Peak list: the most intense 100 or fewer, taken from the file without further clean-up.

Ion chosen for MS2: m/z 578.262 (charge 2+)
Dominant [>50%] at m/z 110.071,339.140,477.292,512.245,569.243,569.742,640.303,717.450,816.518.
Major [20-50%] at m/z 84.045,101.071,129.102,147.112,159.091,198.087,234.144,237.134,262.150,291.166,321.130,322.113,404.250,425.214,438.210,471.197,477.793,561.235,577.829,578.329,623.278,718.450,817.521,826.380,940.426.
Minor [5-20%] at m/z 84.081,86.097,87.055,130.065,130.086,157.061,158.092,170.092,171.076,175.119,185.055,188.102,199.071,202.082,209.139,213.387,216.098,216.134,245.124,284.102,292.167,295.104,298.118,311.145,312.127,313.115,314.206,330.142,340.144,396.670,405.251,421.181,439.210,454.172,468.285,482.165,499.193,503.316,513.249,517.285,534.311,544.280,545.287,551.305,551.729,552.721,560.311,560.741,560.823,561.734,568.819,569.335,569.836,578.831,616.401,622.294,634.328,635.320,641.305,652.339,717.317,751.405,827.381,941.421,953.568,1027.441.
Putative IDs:
- QSNWQSYSR, very strong
Mods: none | Matched intensity: 29%
Fragment ions: 175.119 (y1), 262.150 (y2), 425.214 (y3), 512.245 (y4), 640.303 (y5), 826.380 (y6), 940.426 (y7), 216.098 (b2), 330.142 (b3), 158.092 (y1-NH3), 245.124 (y2-NH3), 622.294 (y5-H2O), 623.278 (y5-NH3), 198.087 (b2-H2O), 199.071 (b2-NH3), 312.127 (b3-H2O), 313.115 (b3-NH3), 499.193 (b4-NH3), 101.071 (a1), 188.102 (a2), 84.045 (imm. Q-NH3), 87.055 (imm. N), 159.091 (imm. W), 513.249 (y4 13C), 641.305 (y5 13C), 827.381 (y6 13C), 941.421 (y7 13C)
Likely also present: SNHVTLVLGSK (2+), giving 147.112 (y1), 202.082 (b2), 234.144 (y2), 291.166 (y3), 339.140 (b3), 404.250 (y4), 438.210 (b4), 503.316 (y5), 616.401 (y6), 652.339 (b6), 717.450 (y7), 751.405 (b7), 816.518 (y8)

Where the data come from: Species sampled: Maribacter sp. MAR_2009_72. Experimental condition: strain: MAR_2009_72 (DSM 29384); material: cells; medium: HaHa_100V with 0.3 g/L casamino acids; treatment: galactose; dose: 2 g/L; time: harvest at OD600 0.25. Enzyme: trypsin. Note that the data were acquired on Q Exactive HF with HCD fragmentation.